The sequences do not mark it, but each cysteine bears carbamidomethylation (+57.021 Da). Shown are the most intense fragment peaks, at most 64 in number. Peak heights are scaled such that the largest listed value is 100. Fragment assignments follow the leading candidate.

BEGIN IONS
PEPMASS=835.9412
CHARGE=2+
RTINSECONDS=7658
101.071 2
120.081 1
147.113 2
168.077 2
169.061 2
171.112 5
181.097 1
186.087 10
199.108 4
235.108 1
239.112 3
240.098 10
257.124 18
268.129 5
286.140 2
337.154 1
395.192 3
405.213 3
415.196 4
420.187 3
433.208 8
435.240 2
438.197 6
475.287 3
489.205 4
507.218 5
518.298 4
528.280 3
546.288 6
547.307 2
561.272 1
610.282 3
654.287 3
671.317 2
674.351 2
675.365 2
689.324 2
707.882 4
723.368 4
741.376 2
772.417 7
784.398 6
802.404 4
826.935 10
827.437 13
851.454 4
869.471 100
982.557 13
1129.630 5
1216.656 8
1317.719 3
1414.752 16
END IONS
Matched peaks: 147.113 y(1) | 475.287 y(4) | 675.365 y(6) | 772.417 y(7) | 869.471 y(8) | 435.240 y(8)++ | 982.557 y(9) | 1129.630 y(10) | 1216.656 y(11) | 1414.752 y(13) | 707.882 y(13)++ | 186.087 b(2) | 257.124 b(3) | 689.324 b(7) | 802.404 b(8) | 851.454 y(8)-H2O | 168.077 b(2)-H2O | 169.061 b(2)-NH3 | 239.112 b(3)-H2O | 240.098 b(3)-NH3 | 337.154 b(4)-NH3 | 438.197 b(5)-NH3 | 671.317 b(7)-H2O | 784.398 b(8)-H2O | 101.071 a(1) | 826.935 precursor-H2O++ | 171.112 PT-CO internal | 181.097 PT-H2O internal | 199.108 PT internal | 235.108 SF internal | 268.129 PTS-H2O internal | 286.140 PTS internal | 395.192 PPEA internal | 433.208 PTSF internal | 546.288 PTSFL internal | 610.282 PPEASQ internal | 120.081 immonium F | 827.437 precursor-H2O++ M+1
Proposed peptide: QGAPTSFLPPEASQLK
Confidence: 0.99
Modifications: none; Elemental formula: C75H119N19O24; Calculated monoisotopic mass: 1669.8675 Da; Backbone bonds with an ion: 10 of 15; Source protein: Heterogeneous nuclear ribonucleoprotein U-like protein 1 (HNRNPUL1, Q9BUJ2); Neutral mass: 1669.868 Da

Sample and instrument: Sample species: Homo sapiens. Sample conditions: method: Q Exactive, LC-MS/MS. Proteins were proteolysed with trypsin. Note that fragmentation was by HCD.